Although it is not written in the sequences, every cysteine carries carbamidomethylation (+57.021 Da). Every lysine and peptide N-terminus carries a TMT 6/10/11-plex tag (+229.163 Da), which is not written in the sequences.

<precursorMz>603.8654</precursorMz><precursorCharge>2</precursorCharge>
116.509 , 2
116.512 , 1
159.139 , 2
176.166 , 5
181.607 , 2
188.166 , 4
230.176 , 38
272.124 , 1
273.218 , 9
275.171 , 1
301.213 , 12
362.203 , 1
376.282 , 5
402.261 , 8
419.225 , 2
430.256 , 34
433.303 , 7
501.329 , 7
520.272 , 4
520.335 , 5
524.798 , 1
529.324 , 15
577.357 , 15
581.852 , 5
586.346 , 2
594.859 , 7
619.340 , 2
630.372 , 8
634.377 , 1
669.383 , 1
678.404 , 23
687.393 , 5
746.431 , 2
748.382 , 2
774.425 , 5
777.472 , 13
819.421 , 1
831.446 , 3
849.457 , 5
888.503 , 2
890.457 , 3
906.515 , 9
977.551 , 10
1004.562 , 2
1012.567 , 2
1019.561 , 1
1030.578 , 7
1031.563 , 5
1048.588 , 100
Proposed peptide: AEVTGSGK 99%
Modified residues: only the fixed ones | Theoretical neutral mass: 1205.7021 Da | Mass error: +11.7 ppm | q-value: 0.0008 | Protein: Large ribosomal subunit protein uL4 (rplD, P60725) | Protein's organism: Escherichia coli | Residues whose order the peaks leave open: none
Peak assignments:
116.509 , 2 unknown
116.512 , 1 unknown
159.139 , 2 unknown
176.166 , 5 unknown
181.607 , 2 unknown
188.166 , 4 unknown
230.176 , 38 unknown
272.124 , 1 unknown
273.218 , 9 a1
275.171 , 1 unknown
301.213 , 12 b1
362.203 , 1 unknown
376.282 , 5 y1
402.261 , 8 a2
419.225 , 2 unknown
430.256 , 34 b2
433.303 , 7 y2
501.329 , 7 a3
520.272 , 4 unknown
520.335 , 5 y3
524.798 , 1 unknown
529.324 , 15 b3
577.357 , 15 y4
581.852 , 5 unknown
586.346 , 2 unknown
594.859 , 7 precursor-H2O++
619.340 , 2 unknown
630.372 , 8 b4
634.377 , 1 unknown
669.383 , 1 b5-H2O
678.404 , 23 y5
687.393 , 5 b5
746.431 , 2 a6
748.382 , 2 unknown
774.425 , 5 b6
777.472 , 13 y6
819.421 , 1 unknown
831.446 , 3 b7
849.457 , 5 unknown
888.503 , 2 y7-H2O
890.457 , 3 unknown
906.515 , 9 y7
977.551 , 10 unknown
1004.562 , 2 unknown
1012.567 , 2 unknown
1019.561 , 1 unknown
1030.578 , 7 unknown
1031.563 , 5 unknown
1048.588 , 100 unknown

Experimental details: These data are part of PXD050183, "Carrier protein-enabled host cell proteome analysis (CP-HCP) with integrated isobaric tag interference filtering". Organism of origin: Escherichia coli. Conditions of this sample: strain: DH5-alpha; material: cell lysate digest; medium: LB broth. Proteolysis: trypsin. Fragmentation by HCD; spectra measured on Orbitrap Fusion.